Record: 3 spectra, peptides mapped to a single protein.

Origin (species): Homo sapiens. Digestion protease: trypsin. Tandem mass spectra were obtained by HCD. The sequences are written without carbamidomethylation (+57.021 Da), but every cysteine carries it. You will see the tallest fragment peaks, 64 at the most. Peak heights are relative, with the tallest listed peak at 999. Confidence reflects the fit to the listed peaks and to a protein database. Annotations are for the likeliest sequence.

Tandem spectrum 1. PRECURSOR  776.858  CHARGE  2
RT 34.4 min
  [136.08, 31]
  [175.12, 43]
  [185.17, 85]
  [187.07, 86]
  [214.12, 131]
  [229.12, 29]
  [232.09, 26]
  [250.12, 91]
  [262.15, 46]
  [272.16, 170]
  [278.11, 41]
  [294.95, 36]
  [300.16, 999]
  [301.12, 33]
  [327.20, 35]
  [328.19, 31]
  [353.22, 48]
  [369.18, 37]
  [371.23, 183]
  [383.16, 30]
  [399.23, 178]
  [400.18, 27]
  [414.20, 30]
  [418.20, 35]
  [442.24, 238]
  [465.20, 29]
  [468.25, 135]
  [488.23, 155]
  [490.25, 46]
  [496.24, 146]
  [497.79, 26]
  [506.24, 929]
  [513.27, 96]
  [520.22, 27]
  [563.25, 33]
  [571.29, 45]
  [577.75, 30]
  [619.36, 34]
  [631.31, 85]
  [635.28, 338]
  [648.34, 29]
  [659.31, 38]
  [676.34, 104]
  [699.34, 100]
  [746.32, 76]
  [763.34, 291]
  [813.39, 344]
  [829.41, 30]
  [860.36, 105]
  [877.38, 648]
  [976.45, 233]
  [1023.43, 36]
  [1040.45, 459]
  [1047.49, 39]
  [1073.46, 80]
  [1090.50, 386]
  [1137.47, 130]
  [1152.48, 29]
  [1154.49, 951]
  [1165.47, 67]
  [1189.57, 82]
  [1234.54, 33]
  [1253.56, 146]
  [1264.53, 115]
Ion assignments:
* 175.12 = y1
* 262.15 = y2
* 506.24 = y4
* 635.28 = y5
* 763.34 = y6
* 877.38 = y7
* 1040.45 = y8
* 1154.49 = y9
* 577.75 = y9^2+
* 1253.56 = y10
* 187.07 = b2
* 300.16 = b3
* 399.23 = b4
* 513.27 = b5
* 676.34 = b6
* 1047.49 = b9
* 442.24 = y4-64
* 488.23 = y4-18
* 571.29 = y5-64
* 699.34 = y6-64
* 746.32 = y6-17
* 813.39 = y7-64
* 860.36 = y7-17
* 976.45 = y8-64
* 1023.43 = y8-17
* 1090.50 = y9-64
* 1137.47 = y9-17
* 1189.57 = y10-64
* 496.24 = b5-17
* 659.31 = b6-17
* 272.16 = a3
* 371.23 = a4
* 214.12 = internal VN
* 229.12 = internal DI
* 250.12 = internal NY-28
* 278.11 = internal NY
* 327.20 = internal IVN
* 328.19 = internal DIV
* 520.22 = internal NYNQ
* 136.08 = imm(Y)
Rank 1: ADIVNYNQEPM[Oxidation]SR
How sure: near certain, 99%

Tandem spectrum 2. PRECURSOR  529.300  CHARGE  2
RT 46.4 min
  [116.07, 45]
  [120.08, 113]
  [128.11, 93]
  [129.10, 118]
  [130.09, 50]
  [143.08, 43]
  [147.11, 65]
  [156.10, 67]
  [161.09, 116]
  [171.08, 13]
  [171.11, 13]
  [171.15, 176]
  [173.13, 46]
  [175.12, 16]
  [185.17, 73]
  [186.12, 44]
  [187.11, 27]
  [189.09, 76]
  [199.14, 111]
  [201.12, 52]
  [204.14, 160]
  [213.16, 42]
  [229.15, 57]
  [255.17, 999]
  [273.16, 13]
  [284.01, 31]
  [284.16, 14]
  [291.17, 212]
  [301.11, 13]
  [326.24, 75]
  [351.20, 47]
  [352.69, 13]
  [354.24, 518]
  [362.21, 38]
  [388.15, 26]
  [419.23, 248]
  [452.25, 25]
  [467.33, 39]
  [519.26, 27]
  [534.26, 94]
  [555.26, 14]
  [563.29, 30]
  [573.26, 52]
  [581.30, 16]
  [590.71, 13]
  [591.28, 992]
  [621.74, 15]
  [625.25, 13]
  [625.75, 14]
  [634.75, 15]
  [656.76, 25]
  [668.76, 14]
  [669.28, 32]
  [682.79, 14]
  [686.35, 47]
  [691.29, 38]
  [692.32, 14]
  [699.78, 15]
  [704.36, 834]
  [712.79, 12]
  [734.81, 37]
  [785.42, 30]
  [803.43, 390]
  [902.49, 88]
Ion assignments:
* 147.11 = y1
* 204.14 = y2
* 291.17 = y3
* 362.21 = y4
* 419.23 = y5
* 534.26 = y6
* 591.28 = y7
* 704.36 = y8
* 352.69 = y8^2+
* 803.43 = y9
* 902.49 = y10
* 156.10 = b1
* 255.17 = b2
* 354.24 = b3
* 467.33 = b4
* 129.10 = y1-18
* 130.09 = y1-17
* 186.12 = y2-18
* 187.11 = y2-17
* 273.16 = y3-18
* 573.26 = y7-18
* 686.35 = y8-18
* 785.42 = y9-18
* 128.11 = a1
* 326.24 = a3
* 171.11 = internal LG
* 171.15 = internal VV-28
* 185.17 = internal VL-28
* 199.14 = internal VV
* 213.16 = internal VL
* 301.11 = internal GDGA
Rank 1: [Acetyl]-IVVLGDGASGK
How sure: near certain, 99%

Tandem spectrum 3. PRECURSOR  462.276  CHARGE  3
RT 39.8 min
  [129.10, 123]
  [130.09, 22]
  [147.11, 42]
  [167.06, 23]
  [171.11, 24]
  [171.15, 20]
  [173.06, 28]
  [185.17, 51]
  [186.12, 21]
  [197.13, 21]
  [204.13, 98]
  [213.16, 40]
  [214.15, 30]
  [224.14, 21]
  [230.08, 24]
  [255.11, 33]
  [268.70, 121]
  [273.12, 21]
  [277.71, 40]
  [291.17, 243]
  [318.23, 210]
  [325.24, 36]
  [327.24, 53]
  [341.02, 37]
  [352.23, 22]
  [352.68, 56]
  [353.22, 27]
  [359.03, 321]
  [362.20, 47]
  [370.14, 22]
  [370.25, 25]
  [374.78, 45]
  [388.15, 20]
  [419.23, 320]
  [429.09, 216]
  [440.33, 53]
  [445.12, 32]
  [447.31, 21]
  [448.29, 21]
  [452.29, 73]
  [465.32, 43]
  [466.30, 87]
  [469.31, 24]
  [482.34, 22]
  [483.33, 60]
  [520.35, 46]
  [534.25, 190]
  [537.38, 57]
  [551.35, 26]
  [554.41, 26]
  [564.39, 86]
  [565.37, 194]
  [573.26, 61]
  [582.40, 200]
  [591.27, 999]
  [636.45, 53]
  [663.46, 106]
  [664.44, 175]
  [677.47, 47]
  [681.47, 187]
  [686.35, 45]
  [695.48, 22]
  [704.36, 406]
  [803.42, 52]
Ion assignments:
* 147.11 = y1
* 204.13 = y2
* 291.17 = y3
* 362.20 = y4
* 419.23 = y5
* 534.25 = y6
* 591.27 = y7
* 704.36 = y8
* 352.68 = y8^2+
* 803.42 = y9
* 370.25 = b3
* 483.33 = b4
* 582.40 = b5
* 681.47 = b6
* 129.10 = y1-18
* 130.09 = y1-17
* 186.12 = y2-18
* 573.26 = y7-18
* 686.35 = y8-18
* 224.14 = b2-18
* 352.23 = b3-18
* 353.22 = b3-17
* 465.32 = b4-18
* 466.30 = b4-17
* 564.39 = b5-18
* 565.37 = b5-17
* 663.46 = b6-18
* 664.44 = b6-17
* 214.15 = a2
* 554.41 = a5
* 171.11 = internal LG
* 173.06 = internal GD
* 185.17 = internal IV-28
* 213.16 = internal IV
* 230.08 = internal GDG
* 273.12 = internal GASG
* 440.33 = internal KIVV
Rank 1: QLKIVVLGDGASGK
How sure: near certain, 99%

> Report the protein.
Ras-related protein Rab-28 (RAB28, P51157).

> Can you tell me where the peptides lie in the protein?
QLKIVVLGDGASGK (12-25), IVVLGDGASGK (15-25), ADIVNYNQEPMSR (196-208).

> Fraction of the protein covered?
Sequence coverage: 27/221 residues, 12%.